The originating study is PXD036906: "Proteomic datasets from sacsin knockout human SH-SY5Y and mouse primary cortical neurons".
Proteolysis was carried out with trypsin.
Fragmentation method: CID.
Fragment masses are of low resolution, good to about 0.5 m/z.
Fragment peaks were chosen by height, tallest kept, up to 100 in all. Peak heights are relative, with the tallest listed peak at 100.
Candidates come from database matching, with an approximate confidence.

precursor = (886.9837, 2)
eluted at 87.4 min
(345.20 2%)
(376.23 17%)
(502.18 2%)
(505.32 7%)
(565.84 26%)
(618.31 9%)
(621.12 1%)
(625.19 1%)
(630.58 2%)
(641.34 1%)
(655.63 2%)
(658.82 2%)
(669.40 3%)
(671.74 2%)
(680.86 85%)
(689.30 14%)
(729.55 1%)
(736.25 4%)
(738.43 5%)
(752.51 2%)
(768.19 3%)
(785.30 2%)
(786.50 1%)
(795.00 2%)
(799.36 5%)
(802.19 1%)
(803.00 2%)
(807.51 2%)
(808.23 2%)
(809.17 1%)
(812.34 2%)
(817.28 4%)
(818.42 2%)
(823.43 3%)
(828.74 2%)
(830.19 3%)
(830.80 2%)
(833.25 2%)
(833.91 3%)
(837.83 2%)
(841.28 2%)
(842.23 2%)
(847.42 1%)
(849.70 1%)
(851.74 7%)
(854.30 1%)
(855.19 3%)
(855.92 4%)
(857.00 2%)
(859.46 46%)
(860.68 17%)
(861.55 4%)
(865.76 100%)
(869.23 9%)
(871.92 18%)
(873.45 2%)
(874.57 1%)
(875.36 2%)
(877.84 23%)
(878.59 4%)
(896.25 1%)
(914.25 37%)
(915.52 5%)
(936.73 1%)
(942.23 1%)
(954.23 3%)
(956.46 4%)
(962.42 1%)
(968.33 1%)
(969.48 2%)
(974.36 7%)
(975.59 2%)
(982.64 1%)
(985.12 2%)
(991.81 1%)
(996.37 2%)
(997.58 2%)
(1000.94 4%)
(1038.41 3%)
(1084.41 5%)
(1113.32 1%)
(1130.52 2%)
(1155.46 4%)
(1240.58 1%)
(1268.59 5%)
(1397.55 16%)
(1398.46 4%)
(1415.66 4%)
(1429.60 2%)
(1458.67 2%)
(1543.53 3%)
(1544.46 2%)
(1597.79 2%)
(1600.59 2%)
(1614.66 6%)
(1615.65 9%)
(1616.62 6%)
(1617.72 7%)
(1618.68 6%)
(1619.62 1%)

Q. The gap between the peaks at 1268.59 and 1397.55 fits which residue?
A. A gap of 128.96 fits glutamate (E), residue mass 129.04.

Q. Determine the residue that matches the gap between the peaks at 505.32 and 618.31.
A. A gap of 112.99 fits leucine or isoleucine (L/I), residue mass 113.08.

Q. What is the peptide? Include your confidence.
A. (+42.01)-AAIDTERDGLALEK(+229.16)
Posterior probability: 99%

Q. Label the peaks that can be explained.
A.
* 376.23 = y1
* 505.32 = y2
* 618.31 = y3
* 689.30 = y4
* 859.46 = y6
* 974.36 = y7
* 565.84 = y8^2
* 680.86 = y10^2
* 738.43 = y11^2
* 799.36 = b7
* 914.25 = b8
* 1084.41 = b10
* 1155.46 = b11
* 1268.59 = b12
* 1397.55 = b13
* 956.46 = y7-H2O
* 1458.67 = y11-NH3
* 954.23 = b9-NH3
* 877.84 = p-H2O^2
* 1398.46 = b13 M+1

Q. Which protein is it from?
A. Arginine/serine-rich coiled-coil protein 2 (Rsrc2, S4R2L4), residues 2 to 15.